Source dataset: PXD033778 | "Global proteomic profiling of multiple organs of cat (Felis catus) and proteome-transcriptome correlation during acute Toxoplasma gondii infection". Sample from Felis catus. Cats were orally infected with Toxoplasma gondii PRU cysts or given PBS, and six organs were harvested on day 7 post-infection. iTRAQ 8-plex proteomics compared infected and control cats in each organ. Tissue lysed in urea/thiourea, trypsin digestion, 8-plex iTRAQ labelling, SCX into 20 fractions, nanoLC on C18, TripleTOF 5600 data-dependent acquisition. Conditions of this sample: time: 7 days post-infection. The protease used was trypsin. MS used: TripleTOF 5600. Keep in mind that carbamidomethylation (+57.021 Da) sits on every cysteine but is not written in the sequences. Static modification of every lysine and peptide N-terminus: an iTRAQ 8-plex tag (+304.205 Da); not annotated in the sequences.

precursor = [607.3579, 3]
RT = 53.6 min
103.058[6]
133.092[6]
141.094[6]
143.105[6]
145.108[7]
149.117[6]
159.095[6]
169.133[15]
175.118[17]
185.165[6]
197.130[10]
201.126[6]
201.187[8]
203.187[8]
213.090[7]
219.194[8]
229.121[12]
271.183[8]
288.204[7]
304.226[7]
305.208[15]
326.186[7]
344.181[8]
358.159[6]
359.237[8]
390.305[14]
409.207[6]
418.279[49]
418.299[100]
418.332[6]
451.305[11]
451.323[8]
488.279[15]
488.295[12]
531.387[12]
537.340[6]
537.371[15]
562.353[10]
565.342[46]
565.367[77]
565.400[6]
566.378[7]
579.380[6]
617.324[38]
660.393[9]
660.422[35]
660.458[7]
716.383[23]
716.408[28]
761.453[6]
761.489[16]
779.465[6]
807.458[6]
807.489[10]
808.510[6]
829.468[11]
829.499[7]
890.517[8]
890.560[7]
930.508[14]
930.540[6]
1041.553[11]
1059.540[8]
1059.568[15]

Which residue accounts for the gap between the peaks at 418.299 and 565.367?
The peaks are 147.068 apart, matching phenylalanine (F) with residue mass 147.068.

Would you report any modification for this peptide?
No, none to report.

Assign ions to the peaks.
y1	175.118
y2	288.204
internal ETL	344.181
internal VEE	358.159
y3	359.237
a1	390.305
b1	418.299
y4	488.279
a2	537.371
b2	565.367
y5	617.324
y6	716.383
b4	761.489
y7	829.468
b5	890.517
y8	930.540
y9-H2O	1041.553
y9	1059.568

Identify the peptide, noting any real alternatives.
IFPVETLVEEAIR
How sure: 0.90

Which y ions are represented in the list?
y1, y2, y3, y4, y5, y6, y7, y8 and y9.

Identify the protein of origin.
Enoyl-CoA hydratase, mitochondrial (A0ABI7X9J1), residues 436 to 448.